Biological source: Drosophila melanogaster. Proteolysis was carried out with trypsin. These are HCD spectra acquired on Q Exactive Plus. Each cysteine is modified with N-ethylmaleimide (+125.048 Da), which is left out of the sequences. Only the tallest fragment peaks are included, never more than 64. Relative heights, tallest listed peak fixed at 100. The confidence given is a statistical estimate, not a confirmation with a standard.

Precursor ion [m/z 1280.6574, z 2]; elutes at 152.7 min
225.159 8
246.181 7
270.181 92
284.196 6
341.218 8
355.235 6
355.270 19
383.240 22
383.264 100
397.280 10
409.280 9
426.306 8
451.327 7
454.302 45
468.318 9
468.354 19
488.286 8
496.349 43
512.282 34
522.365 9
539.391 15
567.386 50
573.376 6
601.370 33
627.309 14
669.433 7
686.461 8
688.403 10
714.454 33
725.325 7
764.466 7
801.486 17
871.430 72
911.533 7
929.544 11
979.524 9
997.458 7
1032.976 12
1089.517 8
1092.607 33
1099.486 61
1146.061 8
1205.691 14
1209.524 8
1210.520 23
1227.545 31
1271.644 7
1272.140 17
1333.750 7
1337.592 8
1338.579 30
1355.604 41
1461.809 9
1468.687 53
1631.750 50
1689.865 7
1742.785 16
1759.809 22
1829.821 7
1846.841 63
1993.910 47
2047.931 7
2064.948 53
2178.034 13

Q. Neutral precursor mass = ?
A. Taking the proton mass 1.00728 off the m/z and then multiplying by 2 gives 2559.300 Da.

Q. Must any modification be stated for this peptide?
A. No, none.

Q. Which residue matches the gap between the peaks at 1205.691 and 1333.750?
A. A difference of 128.059 is observed; it matches glutamine (Q), residue mass 128.059.

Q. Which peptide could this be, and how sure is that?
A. GLVLIAFSQYLQQCPFDEHVK (very strong, 99%)

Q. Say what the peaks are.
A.
ion	m/z
y2	246.181
b3	270.181
a4	355.270
y3	383.240
b4	383.264
int VLIA	397.280
a5	468.354
b5	496.349
y4	512.282
a6	539.391
b6	567.386
y5	627.309
a7	686.461
b7	714.454
int PFDEHV	725.325
b8	801.486
y7	871.430
b9-H2O	911.533
b9	929.544
y15++	997.458
y16++	1032.976
y17++	1089.517
b10	1092.607
y8	1099.486
y18++	1146.061
b11	1205.691
y9-H2O	1209.524
y9-NH3	1210.520
y9	1227.545
parent-H2O++	1271.644
parent-NH3++	1272.140
b12	1333.750
y10-H2O	1337.592
y10-NH3	1338.579
y10	1355.604
b13	1461.809
y11	1468.687
y12	1631.750
b14	1689.865
y13-NH3	1742.785
y13	1759.809
y14-NH3	1829.821
y14	1846.841
y15	1993.910
y16-NH3	2047.931
y16	2064.948

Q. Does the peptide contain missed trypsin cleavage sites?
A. It has none.

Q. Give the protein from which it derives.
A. Albumin (ALB, P02769, Bos taurus), residues 45 to 65.